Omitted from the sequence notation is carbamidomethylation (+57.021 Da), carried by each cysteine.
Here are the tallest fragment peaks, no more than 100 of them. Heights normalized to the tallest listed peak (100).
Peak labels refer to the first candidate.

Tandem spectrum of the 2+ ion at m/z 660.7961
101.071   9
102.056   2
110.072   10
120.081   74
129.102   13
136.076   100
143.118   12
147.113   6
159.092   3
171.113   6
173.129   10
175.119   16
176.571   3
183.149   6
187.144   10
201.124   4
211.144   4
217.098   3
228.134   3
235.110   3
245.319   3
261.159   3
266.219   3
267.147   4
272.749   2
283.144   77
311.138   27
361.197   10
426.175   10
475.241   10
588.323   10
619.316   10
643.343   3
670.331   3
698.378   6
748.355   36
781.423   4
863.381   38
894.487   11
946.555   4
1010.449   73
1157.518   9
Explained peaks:
y1 +R: 175.12
y2 +W: 361.20
y3 +N: 475.24
y4 +L: 588.32
y5 +C: 748.36
y6 +D: 863.38
y7 +F: 1010.45
y8 +F: 1157.52
b2 +YF: 311.14
a2: 283.14
internal LN: 228.13
imm F: 120.08
imm Y: 136.08
imm W: 159.09
Candidate sequences:
1) YFFDCLNWR [99%]
PTMs: only the fixed ones; Theoretical neutral mass: 1319.5757 Da; Error: +1.5 ppm; Cleavages seen: 8 of 8; Source protein: CCR4-NOT transcription complex subunit 2 (CNOT2, Q9NZN8); Position in protein: 500-508; Taxon: Homo sapiens; Neutral mass: 1319.578 Da; Residues the ladder does not order: none

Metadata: organism=Homo sapiens. Conditions of this sample: run type: fraction series; strain: MHCC97H; material: cells; health: hepatocellular carcinoma; method: Q Exactive, data-dependent LC-MS/MS; fraction: fraction 17. Fragmentation was carried out by HCD.